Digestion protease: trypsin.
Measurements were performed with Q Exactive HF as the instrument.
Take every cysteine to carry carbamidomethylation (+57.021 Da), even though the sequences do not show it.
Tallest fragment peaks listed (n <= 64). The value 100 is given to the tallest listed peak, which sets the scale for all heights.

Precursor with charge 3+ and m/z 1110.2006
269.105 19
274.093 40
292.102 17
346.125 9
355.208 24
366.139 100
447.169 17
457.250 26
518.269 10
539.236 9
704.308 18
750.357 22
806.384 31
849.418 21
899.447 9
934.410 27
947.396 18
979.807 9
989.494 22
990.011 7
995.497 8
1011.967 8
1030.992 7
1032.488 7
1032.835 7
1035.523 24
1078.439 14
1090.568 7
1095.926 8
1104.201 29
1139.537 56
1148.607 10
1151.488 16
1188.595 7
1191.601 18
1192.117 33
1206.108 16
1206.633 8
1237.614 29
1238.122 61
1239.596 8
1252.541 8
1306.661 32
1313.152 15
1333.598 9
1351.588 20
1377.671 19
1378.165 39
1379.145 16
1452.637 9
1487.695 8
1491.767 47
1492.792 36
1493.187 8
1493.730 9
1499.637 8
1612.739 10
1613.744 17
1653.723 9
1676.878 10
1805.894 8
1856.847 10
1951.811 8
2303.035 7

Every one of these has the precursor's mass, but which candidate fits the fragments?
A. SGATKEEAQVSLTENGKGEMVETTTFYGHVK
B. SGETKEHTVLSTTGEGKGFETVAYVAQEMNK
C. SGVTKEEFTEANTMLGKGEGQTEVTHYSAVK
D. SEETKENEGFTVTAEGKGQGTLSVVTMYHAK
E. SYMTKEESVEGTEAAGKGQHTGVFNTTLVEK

D

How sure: 99%
Identified fragments:
- y3 +HAK, 355.208
- y4 +Y, 518.269
- y6 +TM, 750.357
- y7 +V, 849.418
- y9 +SV, 1035.523
- y10 +L, 1148.607
- y12 +GT, 1306.661
- y14 +GQ, 1491.767
- y16 +GK, 1676.878
- y17 +E, 1805.894
- y19++ +TA, 989.494
- y23++, 1191.601
- y25++ +NE, 1313.152
- y26++ +E, 1377.671
- b3 +SEE, 346.125
- b4 +T, 447.169
- b6 +KE, 704.308
- b8 +NE, 947.396
- b10 +GF, 1151.488
- b11 +T, 1252.541
- b12 +V, 1351.588
- b13 +T, 1452.637
- b19++, 1011.967
- b28++, 1487.695
- b12-H2O, 1333.598
- p-H2O+++, 1104.201
- y26++ isotope, 1378.165